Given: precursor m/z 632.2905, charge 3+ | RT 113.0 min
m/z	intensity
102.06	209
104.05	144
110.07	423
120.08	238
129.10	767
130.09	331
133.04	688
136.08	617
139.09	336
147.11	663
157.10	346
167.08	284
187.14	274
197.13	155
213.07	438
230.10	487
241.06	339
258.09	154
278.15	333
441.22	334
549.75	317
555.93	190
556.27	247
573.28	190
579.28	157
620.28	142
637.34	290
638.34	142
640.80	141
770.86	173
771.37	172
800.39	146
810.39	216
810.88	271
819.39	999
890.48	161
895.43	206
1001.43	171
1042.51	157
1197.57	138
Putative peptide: C[Carbamidomethyl]PPPYHTFEEPVYMK (prob. 99%)
Calculated monoisotopic mass: 1893.8430 Da
Mass error: +3.5 ppm
Explained intensity: 66%
Peak assignments:
819.39  y13++
129.10  y1-H2O
133.04  a1
147.11  y1
136.08  imm Y
230.10  a2
110.07  imm H
441.22  y3
278.15  y2
130.09  y1-NH3
637.34  y5
810.88  y13-NH3++
120.08  imm F
810.39  y13-H2O++
102.06  imm E
895.43  y7
770.86  y12++
1042.51  y8
197.13  int PV
258.09  b2
104.05  imm M
640.80  y10++

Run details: The sample was prepared from Homo sapiens. Ion dissociation was performed by HCD.